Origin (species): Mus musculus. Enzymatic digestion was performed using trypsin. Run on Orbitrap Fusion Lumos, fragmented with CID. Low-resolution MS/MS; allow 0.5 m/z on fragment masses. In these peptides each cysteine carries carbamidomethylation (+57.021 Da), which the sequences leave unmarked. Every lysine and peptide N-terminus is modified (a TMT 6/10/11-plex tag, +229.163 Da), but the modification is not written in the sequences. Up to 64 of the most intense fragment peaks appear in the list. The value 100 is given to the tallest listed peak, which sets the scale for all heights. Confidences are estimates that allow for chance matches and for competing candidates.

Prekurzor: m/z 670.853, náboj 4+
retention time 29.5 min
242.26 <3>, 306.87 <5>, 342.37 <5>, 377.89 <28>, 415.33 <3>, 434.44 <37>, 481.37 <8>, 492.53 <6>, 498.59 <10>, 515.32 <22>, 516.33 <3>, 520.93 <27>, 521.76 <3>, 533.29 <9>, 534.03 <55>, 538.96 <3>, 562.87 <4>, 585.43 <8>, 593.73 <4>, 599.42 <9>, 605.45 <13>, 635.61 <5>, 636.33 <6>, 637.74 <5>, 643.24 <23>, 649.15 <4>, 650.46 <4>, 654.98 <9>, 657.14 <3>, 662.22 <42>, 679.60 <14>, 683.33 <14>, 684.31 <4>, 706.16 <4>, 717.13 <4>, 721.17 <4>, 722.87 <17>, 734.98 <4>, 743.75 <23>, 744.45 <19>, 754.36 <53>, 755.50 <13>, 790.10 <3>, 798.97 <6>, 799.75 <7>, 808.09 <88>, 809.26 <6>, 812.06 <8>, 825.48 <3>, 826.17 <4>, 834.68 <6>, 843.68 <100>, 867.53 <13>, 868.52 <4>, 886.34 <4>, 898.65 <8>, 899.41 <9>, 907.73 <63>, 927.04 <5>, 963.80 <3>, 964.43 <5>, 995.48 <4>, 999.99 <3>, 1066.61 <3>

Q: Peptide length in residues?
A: 24 amino acid residues.

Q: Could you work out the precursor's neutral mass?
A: The expression (m/z − 1.00728) × 4 evaluates to 2679.383 Da.

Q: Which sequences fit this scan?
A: ATIPAALQAQESTEGPGTGQDRPR [almost certain, 99%]

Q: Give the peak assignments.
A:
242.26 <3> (?), 306.87 <5> (?), 342.37 <5> (?), 377.89 <28> (b6^2+), 415.33 <3> (?), 434.44 <37> (b7^2+), 481.37 <8> (?), 492.53 <6> (?), 498.59 <10> (?), 515.32 <22> (b3), 516.33 <3> (b3 iso1), 520.93 <27> (y10^2+), 521.76 <3> (?), 533.29 <9> (?), 534.03 <55> (b9^2+), 538.96 <3> (?), 562.87 <4> (?), 585.43 <8> (?), 593.73 <4> (?), 599.42 <9> (?), 605.45 <13> (y17^3+), 635.61 <5> (?), 636.33 <6> (?), 637.74 <5> (?), 643.24 <23> (y18^3+), 649.15 <4> (?), 650.46 <4> (?), 654.98 <9> (?), 657.14 <3> (?), 662.22 <42> (?), 679.60 <14> (y13^2+), 683.33 <14> (b5), 684.31 <4> (b5 iso1), 706.16 <4> (?), 717.13 <4> (?), 721.17 <4> (?), 722.87 <17> (y21^3+), 734.98 <4> (?), 743.75 <23> (y14^2+), 744.45 <19> (?), 754.36 <53> (b6), 755.50 <13> (b6 iso1), 790.10 <3> (?), 798.97 <6> (?), 799.75 <7> (?), 808.09 <88> (y15^2+), 809.26 <6> (?), 812.06 <8> (?), 825.48 <3> (?), 826.17 <4> (?), 834.68 <6> (?), 843.68 <100> (y16^2+), 867.53 <13> (b7), 868.52 <4> (b7 iso1), 886.34 <4> (y8), 898.65 <8> (?), 899.41 <9> (?), 907.73 <63> (y17^2+), 927.04 <5> (?), 963.80 <3> (?), 964.43 <5> (?), 995.48 <4> (b8), 999.99 <3> (?), 1066.61 <3> (b9)

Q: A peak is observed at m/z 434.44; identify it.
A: The signal at m/z 434.44 is annotated b7^2+: the first 7 residues (ATIPAAL), charge 2+.

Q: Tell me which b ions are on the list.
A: b3, b5, b6, b7, b8 and b9.